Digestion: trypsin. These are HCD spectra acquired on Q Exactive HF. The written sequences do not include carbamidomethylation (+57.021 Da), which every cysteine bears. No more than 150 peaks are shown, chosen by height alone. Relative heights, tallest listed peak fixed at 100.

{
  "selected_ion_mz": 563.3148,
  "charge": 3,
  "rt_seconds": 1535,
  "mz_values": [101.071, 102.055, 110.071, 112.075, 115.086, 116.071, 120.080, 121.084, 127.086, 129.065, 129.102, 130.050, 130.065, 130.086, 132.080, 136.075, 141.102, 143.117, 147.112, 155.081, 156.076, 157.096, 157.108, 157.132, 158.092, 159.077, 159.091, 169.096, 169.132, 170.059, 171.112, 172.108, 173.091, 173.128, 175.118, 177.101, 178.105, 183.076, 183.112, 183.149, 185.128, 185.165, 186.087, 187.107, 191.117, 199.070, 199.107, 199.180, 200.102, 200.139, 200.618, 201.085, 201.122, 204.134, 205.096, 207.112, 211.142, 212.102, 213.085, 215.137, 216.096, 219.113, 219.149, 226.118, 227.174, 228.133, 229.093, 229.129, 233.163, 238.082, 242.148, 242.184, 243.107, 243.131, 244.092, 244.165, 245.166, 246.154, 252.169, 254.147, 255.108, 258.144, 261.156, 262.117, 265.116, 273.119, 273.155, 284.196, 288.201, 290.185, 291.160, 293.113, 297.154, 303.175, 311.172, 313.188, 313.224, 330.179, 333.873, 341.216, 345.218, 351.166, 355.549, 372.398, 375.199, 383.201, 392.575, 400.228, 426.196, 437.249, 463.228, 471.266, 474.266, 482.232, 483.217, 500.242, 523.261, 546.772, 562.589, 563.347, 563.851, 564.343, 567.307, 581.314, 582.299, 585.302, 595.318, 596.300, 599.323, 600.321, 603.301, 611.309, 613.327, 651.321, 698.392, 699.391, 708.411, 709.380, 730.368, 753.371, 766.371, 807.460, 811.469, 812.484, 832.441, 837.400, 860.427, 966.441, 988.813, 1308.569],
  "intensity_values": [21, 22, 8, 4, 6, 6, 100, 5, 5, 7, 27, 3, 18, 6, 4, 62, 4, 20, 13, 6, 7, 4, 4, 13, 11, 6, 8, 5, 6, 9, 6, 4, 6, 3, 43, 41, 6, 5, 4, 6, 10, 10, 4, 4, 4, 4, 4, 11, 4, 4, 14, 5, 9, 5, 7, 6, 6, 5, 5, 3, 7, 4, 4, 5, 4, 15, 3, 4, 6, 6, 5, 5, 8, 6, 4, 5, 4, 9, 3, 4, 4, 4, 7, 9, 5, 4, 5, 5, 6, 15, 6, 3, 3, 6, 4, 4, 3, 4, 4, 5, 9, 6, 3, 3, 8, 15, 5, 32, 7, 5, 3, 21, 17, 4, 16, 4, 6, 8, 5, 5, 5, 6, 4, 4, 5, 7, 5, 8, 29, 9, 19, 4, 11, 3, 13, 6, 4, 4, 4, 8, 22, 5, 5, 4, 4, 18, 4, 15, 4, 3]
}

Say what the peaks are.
{"120.080": "Imm-F", "175.118": "y1", "177.101": "a2", "400.228": "y4", "599.323": "y6", "471.266": "y5", "101.071": "Imm-Q", "383.201": "y4-NH3", "200.618": "y4++", "698.392": "y7", "158.092": "y1-NH3", "262.117": "b3", "246.154": "y2", "600.321": "y6 M+1", "375.199": "b4", "205.096": "b2", "585.302": "b6-NH3", "303.175": "y3", "178.105": "a2 M+1", "699.391": "y7 M+1", "121.084": "Imm-F M+1", "582.299": "y6-NH3", "226.118": "internal APG", "284.196": "internal GLL", "341.216": "internal LLN", "811.469": "y8", "229.129": "y2-NH3", "860.427": "b8-NH3", "157.108": "y1-H2O", "297.154": "internal QAP"}

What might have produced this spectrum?
GFGLLNQFLVQAPGAR
Reliability: 99%
Runners-up: -

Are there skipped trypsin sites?
None present.

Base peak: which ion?
mz=120.080; ion=Imm-F; description=the immonium ion of phenylalanine

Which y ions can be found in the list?
y1, y2, y3, y4, y5, y6, y7 and y8.

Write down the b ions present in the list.
b2, b3 and b4.